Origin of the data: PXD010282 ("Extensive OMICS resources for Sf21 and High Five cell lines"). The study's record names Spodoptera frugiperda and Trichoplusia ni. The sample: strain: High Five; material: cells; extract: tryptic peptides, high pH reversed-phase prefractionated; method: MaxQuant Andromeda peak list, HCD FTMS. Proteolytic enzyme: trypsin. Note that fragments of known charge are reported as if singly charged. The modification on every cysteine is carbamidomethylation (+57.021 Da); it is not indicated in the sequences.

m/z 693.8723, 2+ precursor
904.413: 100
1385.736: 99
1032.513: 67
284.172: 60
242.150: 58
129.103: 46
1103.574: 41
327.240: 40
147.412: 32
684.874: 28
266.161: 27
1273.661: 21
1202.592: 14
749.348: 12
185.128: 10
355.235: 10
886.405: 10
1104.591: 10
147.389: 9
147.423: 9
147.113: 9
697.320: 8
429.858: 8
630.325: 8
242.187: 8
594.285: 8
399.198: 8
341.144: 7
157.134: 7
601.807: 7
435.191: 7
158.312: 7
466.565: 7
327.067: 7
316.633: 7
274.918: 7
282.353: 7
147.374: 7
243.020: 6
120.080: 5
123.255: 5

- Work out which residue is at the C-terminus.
  Residue: lysine (K).

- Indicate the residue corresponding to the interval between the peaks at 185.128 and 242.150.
  The distance between the peaks is 57.022, which fits the residue mass of glycine (G), 57.021.

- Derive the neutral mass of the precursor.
  In daltons, 1385.730, from (m/z − 1.00728) × 2.

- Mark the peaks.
  m/z 147.113: y1 +K
m/z 284.172: y2 +H
m/z 399.198: y3 +D
m/z 904.413: y7
m/z 1032.513: y8 +K
m/z 601.807: y10++ +GI
m/z 1273.661: y11 +A
m/z 185.128: b2 +LA
m/z 242.150: b3 +G
m/z 355.235: b4 +I
m/z 1103.574: b10
m/z 129.103: y1-H2O
m/z 266.161: y2-H2O
m/z 886.405: y7-H2O
m/z 157.134: a2
m/z 327.240: a4
m/z 684.874: p-H2O++
m/z 242.187: IK internal

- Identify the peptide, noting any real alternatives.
  LAGIKYENVDHK [99%]

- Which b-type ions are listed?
  b2, b3, b4 and b10.

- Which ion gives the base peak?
  The identity of the m/z 904.413 peak is y7: the last 7 residues (YENVDHK), charge 1+.